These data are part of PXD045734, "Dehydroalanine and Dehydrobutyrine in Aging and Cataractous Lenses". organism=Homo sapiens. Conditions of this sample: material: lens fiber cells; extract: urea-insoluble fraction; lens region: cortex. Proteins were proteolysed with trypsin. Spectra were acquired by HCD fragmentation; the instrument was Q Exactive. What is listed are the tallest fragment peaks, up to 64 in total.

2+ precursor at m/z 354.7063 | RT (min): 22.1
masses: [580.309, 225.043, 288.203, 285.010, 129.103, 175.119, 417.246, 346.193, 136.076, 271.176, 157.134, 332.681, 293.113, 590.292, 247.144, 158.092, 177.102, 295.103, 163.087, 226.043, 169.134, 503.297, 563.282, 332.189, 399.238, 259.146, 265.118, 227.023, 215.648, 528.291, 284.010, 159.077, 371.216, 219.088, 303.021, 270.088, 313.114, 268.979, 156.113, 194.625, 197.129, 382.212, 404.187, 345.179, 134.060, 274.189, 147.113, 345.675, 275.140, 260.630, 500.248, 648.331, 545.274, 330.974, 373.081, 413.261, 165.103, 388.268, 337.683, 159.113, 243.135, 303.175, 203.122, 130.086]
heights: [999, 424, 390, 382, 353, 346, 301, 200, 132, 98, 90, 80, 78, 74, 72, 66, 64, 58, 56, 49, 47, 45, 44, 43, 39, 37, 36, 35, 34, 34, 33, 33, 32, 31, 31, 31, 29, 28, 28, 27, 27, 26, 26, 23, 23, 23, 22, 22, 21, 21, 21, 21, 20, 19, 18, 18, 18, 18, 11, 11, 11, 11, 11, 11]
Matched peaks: none made
Likeliest peptide: unassigned